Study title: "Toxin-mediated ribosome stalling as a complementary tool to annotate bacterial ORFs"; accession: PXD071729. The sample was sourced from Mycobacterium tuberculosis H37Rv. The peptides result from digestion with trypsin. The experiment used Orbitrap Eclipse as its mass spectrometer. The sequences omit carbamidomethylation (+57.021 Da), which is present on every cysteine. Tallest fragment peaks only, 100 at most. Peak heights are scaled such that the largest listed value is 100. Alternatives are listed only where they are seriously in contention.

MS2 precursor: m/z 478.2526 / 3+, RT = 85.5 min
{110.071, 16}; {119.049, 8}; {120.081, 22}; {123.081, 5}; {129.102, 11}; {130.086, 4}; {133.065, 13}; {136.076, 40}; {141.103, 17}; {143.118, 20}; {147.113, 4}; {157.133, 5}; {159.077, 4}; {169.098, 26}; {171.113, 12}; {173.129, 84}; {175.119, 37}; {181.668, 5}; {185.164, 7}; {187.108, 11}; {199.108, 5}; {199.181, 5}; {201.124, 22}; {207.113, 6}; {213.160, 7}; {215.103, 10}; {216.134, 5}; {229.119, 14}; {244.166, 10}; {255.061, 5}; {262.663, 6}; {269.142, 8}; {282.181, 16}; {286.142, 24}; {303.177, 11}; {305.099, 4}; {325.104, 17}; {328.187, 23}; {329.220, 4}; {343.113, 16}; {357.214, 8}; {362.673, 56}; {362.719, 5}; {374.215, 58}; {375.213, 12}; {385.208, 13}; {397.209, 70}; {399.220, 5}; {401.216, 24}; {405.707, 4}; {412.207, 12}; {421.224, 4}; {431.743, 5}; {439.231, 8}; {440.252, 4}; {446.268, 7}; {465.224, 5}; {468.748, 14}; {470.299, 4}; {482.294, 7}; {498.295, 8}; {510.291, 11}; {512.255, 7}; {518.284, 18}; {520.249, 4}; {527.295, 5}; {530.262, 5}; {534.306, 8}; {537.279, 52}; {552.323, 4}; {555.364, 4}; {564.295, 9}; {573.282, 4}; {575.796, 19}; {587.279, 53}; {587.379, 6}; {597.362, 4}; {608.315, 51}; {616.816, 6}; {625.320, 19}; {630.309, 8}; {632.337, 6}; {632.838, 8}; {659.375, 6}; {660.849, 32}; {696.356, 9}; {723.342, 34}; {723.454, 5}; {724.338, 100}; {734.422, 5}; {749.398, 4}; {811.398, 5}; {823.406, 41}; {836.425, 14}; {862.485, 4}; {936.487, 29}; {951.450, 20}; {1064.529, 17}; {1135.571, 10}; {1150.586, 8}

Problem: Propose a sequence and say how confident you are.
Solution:
1) TVPALDIDAYAQR, very strong

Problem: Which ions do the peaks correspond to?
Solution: 136.076 -> immonium Y, 173.129 -> a2, 175.119 -> y1, 201.124 -> b2, 269.142 -> y4++, 282.181 -> internal-PAL, 303.177 -> y2, 374.215 -> y3, 397.209 -> internal-PALD, 482.294 -> b5, 510.291 -> internal-PALDI, 520.249 -> y4-NH3, 537.279 -> y4, 608.315 -> y5, 616.816 -> y11++, 625.320 -> internal-PALDID, 723.342 -> y6, 836.425 -> y7, 951.450 -> y8, 1064.529 -> y9, 1135.571 -> y10
Apparently also in the isolation window: LGLDVLVHGEPER/3 at m/z 478.60, with 171.113 -> b2, 401.216 -> y3, 498.295 -> b5, 587.279 -> y5, 724.338 -> y6, 823.406 -> y7, 936.487 -> y8, 1150.586 -> y10